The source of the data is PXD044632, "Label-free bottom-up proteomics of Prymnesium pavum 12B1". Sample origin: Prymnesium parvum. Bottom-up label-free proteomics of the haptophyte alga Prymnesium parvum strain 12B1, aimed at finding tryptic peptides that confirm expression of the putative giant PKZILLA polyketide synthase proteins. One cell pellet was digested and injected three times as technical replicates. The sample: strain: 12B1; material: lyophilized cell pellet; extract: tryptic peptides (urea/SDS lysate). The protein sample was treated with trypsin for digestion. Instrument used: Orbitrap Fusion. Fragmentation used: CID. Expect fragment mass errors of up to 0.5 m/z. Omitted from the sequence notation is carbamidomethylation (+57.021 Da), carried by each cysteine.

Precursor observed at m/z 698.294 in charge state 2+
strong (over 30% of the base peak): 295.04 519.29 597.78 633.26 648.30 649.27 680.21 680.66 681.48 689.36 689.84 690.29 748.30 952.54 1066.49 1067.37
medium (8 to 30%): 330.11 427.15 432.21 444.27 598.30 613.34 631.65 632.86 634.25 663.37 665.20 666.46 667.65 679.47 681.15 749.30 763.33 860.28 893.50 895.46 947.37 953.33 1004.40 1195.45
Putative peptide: NSQNGFDNSGEAR (confidence 0.99)
Chemical formula: C54H82N20O24 | Theoretical neutral mass: 1394.5811 Da | Backbone bonds with an ion: 8 of 12 | Protein: Glycoside hydrolase family 5 domain-containing protein (AB1Y20_007968, A0AB34IT18) | Location: 197-209 | Order not shown by the fragments: N1-S2, G10-R13
Ion assignments:
* 748.30 = y7
* 689.36 = p-H2O++
* 952.54 = y9
* 1066.49 = y10
* 633.26 = y6
* 519.29 = y5
* 597.78 = y11++
* 648.30 = b6
* 1067.37 = y10 isotope
* 895.46 = y8
* 330.11 = b3
* 444.27 = b4
* 432.21 = y4
* 763.33 = b7
* 427.15 = b4-NH3
* 749.30 = y7 isotope
* 947.37 = b9-NH3
* 1004.40 = b10-NH3
* 860.28 = b8-NH3
* 634.25 = y6 isotope